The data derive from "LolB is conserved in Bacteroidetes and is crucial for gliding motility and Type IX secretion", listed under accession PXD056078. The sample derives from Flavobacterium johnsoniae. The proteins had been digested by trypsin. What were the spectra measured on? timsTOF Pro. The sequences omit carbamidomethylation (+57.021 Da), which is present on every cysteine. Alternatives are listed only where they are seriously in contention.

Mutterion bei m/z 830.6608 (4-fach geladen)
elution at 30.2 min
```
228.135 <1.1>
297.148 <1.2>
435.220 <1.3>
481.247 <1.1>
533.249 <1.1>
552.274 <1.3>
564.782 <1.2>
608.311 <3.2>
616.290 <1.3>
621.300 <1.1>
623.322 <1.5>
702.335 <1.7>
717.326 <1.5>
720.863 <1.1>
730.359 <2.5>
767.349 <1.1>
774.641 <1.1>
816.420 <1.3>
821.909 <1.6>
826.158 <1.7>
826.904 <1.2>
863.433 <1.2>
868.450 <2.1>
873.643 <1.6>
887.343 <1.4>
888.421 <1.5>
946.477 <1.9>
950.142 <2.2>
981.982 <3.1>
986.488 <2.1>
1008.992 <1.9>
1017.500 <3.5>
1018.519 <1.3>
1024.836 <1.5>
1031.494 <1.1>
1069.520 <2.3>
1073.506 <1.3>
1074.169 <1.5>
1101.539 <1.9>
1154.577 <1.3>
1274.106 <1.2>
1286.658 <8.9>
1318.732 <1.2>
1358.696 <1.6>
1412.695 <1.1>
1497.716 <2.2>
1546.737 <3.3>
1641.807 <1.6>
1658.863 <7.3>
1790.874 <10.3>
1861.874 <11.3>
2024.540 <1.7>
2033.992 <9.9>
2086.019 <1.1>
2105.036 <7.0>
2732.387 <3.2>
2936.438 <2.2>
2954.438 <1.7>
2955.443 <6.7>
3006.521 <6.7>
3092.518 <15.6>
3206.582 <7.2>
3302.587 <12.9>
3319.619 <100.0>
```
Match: LNSCLEEKAGLAATAESYKQHNQDLINSSK
Reliability: very likely
Modifications: only the fixed ones; Elemental formula: C139H227N41O51S; Calculated monoisotopic mass: 3318.6150 Da; Explained intensity: 71%; Cleavages seen: 11 of 29
Matched peaks:
228.135 b2
435.220 y4
608.311 b11²⁺
621.300 y16³⁺
702.335 y19³⁺
717.326 b6
720.863 b14-H2O²⁺
826.158 precursor-H2O⁴⁺
868.450 y24³⁺
981.982 y17²⁺
1008.992 y18-NH3²⁺
1017.500 y18²⁺
1018.519 y9
1031.494 y28³⁺
1069.520 y29³⁺
1286.658 b12
1546.737 y28²⁺
1641.807 b16-NH3
1790.874 y15
1861.874 y16
2033.992 y18
2105.036 y19
2732.387 y25
3092.518 y28
3206.582 y29
3319.619 precursor